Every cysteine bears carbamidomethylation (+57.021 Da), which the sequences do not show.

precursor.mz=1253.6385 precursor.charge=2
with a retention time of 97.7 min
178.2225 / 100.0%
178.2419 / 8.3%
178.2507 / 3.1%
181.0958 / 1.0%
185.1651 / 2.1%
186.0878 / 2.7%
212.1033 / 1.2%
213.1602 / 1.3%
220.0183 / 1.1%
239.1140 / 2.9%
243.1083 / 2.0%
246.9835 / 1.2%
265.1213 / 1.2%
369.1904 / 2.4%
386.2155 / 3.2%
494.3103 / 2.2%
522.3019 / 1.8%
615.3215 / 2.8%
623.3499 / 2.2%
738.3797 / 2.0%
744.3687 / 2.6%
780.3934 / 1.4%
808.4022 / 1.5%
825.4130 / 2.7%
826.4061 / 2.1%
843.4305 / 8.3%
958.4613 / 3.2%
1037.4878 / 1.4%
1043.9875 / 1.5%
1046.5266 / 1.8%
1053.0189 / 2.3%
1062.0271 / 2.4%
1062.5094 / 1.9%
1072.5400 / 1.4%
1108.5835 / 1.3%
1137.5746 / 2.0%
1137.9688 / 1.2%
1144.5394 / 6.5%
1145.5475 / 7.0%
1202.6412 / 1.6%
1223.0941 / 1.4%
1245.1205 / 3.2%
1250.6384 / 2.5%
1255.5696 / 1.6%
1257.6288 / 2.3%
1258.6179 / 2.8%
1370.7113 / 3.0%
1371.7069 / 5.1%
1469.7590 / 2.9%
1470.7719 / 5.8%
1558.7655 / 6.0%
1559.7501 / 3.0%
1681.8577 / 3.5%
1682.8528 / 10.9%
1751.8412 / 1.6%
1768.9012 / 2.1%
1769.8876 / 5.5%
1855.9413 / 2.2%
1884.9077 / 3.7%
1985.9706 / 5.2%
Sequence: IVATHTDSPDVLIWDVETQPNR, firm, 99%
Chemical formula: C110H172N30O37
Calculated monoisotopic mass: 2505.2500 Da
Backbone bonds with an ion: 14 of 21
Protein match: WD-40 repeat-containing protein MSI4 (MSI4, O22607)
Organism: Arabidopsis thaliana
Order taken from the database: I1-V2, A3-H5, P9-D10, T18-Q19, P20-R22
Ion assignments: {"y7": 843.4305, "y9 isotope": 1145.5475, "y9": 1144.5394, "y14": 1681.8577, "y8": 958.4613, "y3": 386.2155, "parent-NH3^2": 1245.1205, "y11": 1370.7113, "y5": 615.3215, "b8": 825.4130, "y6": 744.3687, "y3-NH3": 369.1904, "y10": 1257.6288, "a5": 494.3103, "b6": 623.3499, "y7-NH3": 826.4061, "y15": 1768.9012, "a2": 185.1651, "b7": 738.3797, "b5": 522.3019, "b10": 1037.4878, "b2": 213.1602}

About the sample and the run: Sample from Arabidopsis thaliana. Sample conditions: strain: Col-0; method: IP-MS, 140 min gradient, Orbitrap. Digested with trypsin. Tandem mass spectra were obtained by HCD.